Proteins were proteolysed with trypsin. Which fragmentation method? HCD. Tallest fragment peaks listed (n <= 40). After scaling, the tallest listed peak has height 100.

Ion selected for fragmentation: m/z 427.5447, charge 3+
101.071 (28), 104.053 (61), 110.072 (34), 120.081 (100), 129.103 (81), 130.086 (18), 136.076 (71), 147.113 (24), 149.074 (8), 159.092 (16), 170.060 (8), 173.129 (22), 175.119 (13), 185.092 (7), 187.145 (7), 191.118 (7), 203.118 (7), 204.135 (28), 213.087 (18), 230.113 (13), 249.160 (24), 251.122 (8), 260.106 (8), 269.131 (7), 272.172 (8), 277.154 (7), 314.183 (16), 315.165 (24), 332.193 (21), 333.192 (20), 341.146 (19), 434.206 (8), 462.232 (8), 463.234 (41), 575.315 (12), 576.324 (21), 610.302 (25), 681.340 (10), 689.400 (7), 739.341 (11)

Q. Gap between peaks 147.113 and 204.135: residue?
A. The separation is 57.022, consistent with glycine (G) at residue mass 57.021.

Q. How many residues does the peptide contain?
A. Length: 11 residues.

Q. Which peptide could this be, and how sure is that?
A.
* MKPDQAFMQGK (prob. 0.99)

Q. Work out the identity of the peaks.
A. 101.071 (imm. Q), 104.053 (imm. M), 120.081 (imm. F), 129.103 (y1-H2O), 130.086 (y1-NH3), 147.113 (y1), 185.092 (int. PD-CO), 204.135 (y2), 213.087 (int. PD), 260.106 (int. MQ), 314.183 (y3-H2O), 315.165 (y3-NH3), 332.193 (y3), 341.146 (int. PDQ), 463.234 (y4), 610.302 (y5), 681.340 (y6)

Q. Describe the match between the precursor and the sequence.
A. We calculate m/z 427.5424, so the error is +5.4 ppm.

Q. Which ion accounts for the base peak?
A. For m/z 120.081, the assignment is imm. F: the immonium ion of phenylalanine.

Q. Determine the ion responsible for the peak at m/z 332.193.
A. Peak at m/z 332.193, assigned y3: the last 3 residues (QGK), charge 1+.

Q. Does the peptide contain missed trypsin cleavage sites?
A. No missed sites.